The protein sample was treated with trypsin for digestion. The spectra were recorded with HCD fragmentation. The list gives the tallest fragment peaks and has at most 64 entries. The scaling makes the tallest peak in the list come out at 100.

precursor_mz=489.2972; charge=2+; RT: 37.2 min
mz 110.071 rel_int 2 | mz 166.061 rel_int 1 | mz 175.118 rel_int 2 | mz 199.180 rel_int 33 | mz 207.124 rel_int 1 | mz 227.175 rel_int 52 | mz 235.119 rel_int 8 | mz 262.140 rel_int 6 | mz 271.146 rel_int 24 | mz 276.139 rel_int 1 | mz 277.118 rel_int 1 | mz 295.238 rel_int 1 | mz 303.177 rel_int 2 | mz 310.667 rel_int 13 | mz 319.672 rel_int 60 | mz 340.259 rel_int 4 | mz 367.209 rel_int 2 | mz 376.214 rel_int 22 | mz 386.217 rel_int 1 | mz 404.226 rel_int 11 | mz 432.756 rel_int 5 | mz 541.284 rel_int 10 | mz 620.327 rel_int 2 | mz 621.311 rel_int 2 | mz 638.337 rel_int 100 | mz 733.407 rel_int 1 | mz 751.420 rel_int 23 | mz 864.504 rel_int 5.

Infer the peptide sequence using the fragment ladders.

Precursor neutral mass is 976.580 Da (m/z 489.2972, charge state 2+).

y series, read from the C-terminus, starting from water plus a proton (19.018):
y1 175.118: +156.100 = R
y? 303.177: +128.059 = possibly Q, or A + G
y? 404.226: +101.049 = T
y? 541.284: +137.058 = H
y? 638.337: +97.053 = P
y? 751.420: +113.083 = L/I
y? 864.504: +113.084 = L/I
Subtract the last y ion from the whole peptide (MH+): 113.08 = L/I

Reading from the N-terminal end, the b series starts at a proton (1.007):
b2 227.175: +226.168 = maybe L/I + L/I
b3 340.259: +113.084 = L/I

So far the sequence reads LLLPHT(128.059 Da)R, with masses in place of the unread parts. Read L as L or I.

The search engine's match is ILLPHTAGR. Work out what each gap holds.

AG accounts for the 128.059 gap (calc. 128.059).
Calculated mass 976.582 Da; observed 976.580 Da.

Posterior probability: 0.99
Peaks accounted for:
175.118	y1
303.177	y3
404.226	y4
541.284	y5
271.146	y5++
638.337	y6
319.672	y6++
751.420	y7
376.214	y7++
864.504	y8
432.756	y8++
227.175	b2
340.259	b3
386.217	y4-H2O
262.140	y5-H2O++
620.327	y6-H2O
621.311	y6-NH3
310.667	y6-H2O++
733.407	y7-H2O
367.209	y7-H2O++
199.180	a2
207.124	internal PH-CO
235.119	internal PH
110.071	imm H